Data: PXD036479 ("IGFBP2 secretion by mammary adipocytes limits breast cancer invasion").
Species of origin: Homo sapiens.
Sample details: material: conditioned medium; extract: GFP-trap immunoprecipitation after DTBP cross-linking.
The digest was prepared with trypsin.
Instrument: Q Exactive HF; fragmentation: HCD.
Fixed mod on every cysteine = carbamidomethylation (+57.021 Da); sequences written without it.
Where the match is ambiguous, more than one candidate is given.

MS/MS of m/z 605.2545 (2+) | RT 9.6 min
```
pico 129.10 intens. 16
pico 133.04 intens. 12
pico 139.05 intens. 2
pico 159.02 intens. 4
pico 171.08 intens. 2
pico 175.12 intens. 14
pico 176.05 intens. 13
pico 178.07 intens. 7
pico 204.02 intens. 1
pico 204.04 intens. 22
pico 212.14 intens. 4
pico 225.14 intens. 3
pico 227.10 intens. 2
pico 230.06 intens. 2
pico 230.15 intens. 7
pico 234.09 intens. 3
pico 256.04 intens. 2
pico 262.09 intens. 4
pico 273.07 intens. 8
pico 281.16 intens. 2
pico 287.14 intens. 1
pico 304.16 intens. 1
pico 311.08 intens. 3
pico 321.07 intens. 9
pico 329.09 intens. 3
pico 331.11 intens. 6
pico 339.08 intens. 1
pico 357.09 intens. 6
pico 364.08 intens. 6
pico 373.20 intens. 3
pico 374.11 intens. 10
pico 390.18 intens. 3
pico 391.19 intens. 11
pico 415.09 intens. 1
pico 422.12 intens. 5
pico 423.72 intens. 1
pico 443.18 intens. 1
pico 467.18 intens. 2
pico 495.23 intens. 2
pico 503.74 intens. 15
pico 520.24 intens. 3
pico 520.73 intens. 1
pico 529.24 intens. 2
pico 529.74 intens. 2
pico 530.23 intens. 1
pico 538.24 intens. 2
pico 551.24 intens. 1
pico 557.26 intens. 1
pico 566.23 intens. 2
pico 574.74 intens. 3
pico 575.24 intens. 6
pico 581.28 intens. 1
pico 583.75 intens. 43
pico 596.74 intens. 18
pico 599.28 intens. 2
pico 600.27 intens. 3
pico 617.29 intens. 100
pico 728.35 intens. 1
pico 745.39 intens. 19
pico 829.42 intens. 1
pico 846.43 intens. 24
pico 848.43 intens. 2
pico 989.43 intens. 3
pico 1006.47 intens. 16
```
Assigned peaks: [(133.04, "immonium C(cam)"), (175.12, "y1"), (176.05, "a1"), (204.04, "b1"), (212.14, "int TK-H2O"), (227.10, "int PE"), (230.15, "int TK"), (234.09, "int CT-CO"), (262.09, "int CT"), (287.14, "y2-NH3"), (304.16, "y2"), (364.08, "b2"), (373.20, "y6^2"), (390.18, "int CTK"), (391.19, "y3"), (423.72, "y7^2"), (443.18, "int PESE"), (495.23, "y8-NH3^2"), (503.74, "y8^2"), (520.24, "y4"), (596.74, "parent-NH3^2"), (599.28, "y5-H2O"), (600.27, "y5-NH3"), (617.29, "y5"), (728.35, "y6-NH3"), (745.39, "y6"), (829.42, "y7-NH3"), (846.43, "y7"), (989.43, "y8-NH3"), (1006.47, "y8")]
Peptide matches: {"(carb)-CCTKPESER": 0.90}
Mods: carbamylation on the N-terminus; Molecular formula: C45H76N16O19S2; Mass error: +2.5 ppm; Matched intensity: 66%; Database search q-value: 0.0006; Protein match: Albumin (ALB, P02769); Location: 460-468; Species: Bos taurus